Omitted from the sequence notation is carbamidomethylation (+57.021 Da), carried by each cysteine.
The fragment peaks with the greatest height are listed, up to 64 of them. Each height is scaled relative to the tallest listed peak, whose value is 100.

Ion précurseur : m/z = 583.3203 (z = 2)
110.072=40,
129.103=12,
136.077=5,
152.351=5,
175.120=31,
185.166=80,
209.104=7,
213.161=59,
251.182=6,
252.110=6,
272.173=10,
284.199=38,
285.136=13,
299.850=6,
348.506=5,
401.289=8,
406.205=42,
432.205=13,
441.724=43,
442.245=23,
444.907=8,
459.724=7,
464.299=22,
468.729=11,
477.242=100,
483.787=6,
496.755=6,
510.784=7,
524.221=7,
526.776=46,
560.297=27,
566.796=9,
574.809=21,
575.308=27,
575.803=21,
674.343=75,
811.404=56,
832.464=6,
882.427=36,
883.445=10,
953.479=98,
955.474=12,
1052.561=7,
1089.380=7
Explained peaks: 110.07 [immonium H]; 175.12 [y1]; 185.17 [a2]; 209.10 [int. AH]; 213.16 [b2]; 252.11 [int. HN]; 272.17 [y2]; 284.20 [b3]; 406.21 [y6++]; 432.21 [y3]; 441.72 [y7++]; 468.73 [y8-NH3++]; 477.24 [y8++]; 526.78 [y9++]; 560.30 [y4]; 574.81 [precursor-NH3++]; 575.31 [precursor-NH3++ iso1]; 674.34 [y5]; 811.40 [y6]; 953.48 [y8]
Hits:
1) IVAAHNKCPR - 99%
Calculated mass: 1164.6186 Da
Precursor error: +6.4 ppm
Protein's organism: Homo sapiens
Observed mass: 1164.626 Da
Order not fixed by the main ion series: none

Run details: Source species: Homo sapiens. Sample details: extract: whole proteome; method: triplex SILAC (light/medium/heavy), basic reversed-phase fractionation, Q Exactive; silac mix: light DMSO, medium lenalidomide 1 uM, heavy lenalidomide 10 uM; fraction: 20. The sample was digested using trypsin. Ion dissociation was performed by HCD.